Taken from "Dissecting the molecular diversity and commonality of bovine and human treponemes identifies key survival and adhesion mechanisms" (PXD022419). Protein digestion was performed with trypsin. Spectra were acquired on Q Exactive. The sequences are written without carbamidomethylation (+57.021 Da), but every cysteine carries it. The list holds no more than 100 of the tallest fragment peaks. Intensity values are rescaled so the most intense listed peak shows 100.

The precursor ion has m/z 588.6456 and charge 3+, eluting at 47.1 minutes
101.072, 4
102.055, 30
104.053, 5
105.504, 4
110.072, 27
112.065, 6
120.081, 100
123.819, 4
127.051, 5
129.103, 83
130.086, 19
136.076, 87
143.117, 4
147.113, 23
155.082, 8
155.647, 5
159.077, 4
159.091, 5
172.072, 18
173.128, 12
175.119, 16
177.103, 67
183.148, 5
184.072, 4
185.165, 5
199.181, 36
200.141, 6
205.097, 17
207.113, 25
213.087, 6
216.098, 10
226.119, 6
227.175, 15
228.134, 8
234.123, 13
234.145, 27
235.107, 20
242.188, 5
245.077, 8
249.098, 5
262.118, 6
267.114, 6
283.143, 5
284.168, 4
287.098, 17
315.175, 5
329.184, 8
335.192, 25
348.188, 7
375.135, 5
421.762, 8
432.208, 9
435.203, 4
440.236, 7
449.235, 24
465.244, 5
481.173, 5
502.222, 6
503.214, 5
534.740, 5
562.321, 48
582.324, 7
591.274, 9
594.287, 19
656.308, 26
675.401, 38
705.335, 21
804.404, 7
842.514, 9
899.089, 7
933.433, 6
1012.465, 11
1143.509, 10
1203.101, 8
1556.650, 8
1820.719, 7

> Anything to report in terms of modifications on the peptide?
None.

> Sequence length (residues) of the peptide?
It has 16 residues.

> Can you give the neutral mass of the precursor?
The neutral mass is 1762.915 Da, from (m/z − 1.00728) × 3.

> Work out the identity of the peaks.
147.113: y1 +K, 234.145: y2 +S, 335.192: y3 +T, 449.235: y4 +N, 562.321: y5 +L, 675.401: y6 +I, 172.072: b2 +NG, 287.098: b3 +D, 129.103: y1-H2O, 130.086: y1-NH3, 432.208: y4-NH3, 329.184: int(LNT), 102.055: E immonium, 120.081: F immonium

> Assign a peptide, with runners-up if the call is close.
#1 NGDIKFDEAVILNTSK [secure]

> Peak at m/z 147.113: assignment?
The signal at m/z 147.113 corresponds to y1, namely the last residue (K), charge 1+.

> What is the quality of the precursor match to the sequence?
Taking 588.6440 as the calculated m/z, the error equals +2.7 ppm.

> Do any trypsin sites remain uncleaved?
Missed cleavage count: 1; located after K5.